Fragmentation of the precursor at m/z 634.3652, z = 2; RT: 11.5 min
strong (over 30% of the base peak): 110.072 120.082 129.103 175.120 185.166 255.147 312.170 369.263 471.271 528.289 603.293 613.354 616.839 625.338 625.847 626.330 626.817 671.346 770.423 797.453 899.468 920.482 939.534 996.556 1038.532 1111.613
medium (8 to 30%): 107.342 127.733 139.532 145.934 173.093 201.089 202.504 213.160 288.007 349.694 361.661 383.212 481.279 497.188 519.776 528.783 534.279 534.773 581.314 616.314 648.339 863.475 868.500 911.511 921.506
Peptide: VLREVAEAAGPR
Conf.: 99%
Elemental formula: C54H94N18O17; Theoretical neutral mass: 1266.7044 Da; Bond coverage: 9 of 11; Protein match: Farnesyl diphosphate synthase (DEACI_2516, A0A8S0XC72); Residues: 138-149; Organism: Acididesulfobacillus acetoxydans; Order taken from the database: V1-L2, A6-E7
Interpreted peaks: 173.093 [internal AE-CO], 175.120 [y1], 185.166 [a2], 201.089 [internal AE], 213.160 [b2], 255.147 [y2-NH3], 312.170 [y3-NH3], 369.263 [b3], 383.212 [y4-NH3], 471.271 [y5], 481.279 [b4-NH3], 519.776 [y10-NH3++], 528.289 [y10++], 625.847 [precursor-NH3++], 671.346 [y7], 770.423 [y8], 797.453 [b7], 868.500 [b8], 899.468 [y9], 939.534 [b9], 996.556 [b10], 1038.532 [y10-NH3]

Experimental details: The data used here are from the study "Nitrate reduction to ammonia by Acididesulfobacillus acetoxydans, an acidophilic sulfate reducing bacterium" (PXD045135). The material is from Acididesulfobacillus acetoxydans. Experimental condition: strain: DSM 29876; material: cells; medium: anoxic basal medium with glycerol and yeast extract; time: mid-exponential phase; treatment: nitrate as electron acceptor (20 mM nitrate). Protein cleavage by trypsin. Which instrument and fragmentation? Orbitrap Exploris 480 and HCD.